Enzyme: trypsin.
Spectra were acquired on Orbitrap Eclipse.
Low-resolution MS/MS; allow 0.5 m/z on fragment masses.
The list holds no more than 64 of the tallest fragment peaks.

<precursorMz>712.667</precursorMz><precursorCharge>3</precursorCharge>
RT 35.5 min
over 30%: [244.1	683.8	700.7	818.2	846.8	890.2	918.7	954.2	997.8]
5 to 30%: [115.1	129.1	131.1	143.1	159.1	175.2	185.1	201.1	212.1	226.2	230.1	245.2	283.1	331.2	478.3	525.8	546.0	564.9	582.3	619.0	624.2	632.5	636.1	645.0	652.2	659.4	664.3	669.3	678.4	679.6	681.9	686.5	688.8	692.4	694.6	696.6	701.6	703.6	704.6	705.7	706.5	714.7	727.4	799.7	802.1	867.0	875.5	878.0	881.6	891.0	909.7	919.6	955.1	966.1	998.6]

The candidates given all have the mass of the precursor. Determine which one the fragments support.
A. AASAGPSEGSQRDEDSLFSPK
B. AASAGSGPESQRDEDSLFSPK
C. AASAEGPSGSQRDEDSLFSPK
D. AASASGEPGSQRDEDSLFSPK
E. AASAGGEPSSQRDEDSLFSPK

Result: B, AASAGSGPESQRDEDSLFSPK.

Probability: 99%
Peak assignments: 918.7 y17²⁺; 997.8 y19²⁺; 954.2 y18²⁺; 846.8 y15²⁺; 890.2 y16²⁺; 244.1 y2; 818.2 y14²⁺; 143.1 b2; 115.1 a2; 212.1 b3-H2O; 283.1 b4-H2O; 129.1 y1-H2O; 230.1 b3; 331.2 y3; 564.9 y15³⁺; 678.4 y6; 478.3 y4; 226.2 y2-H2O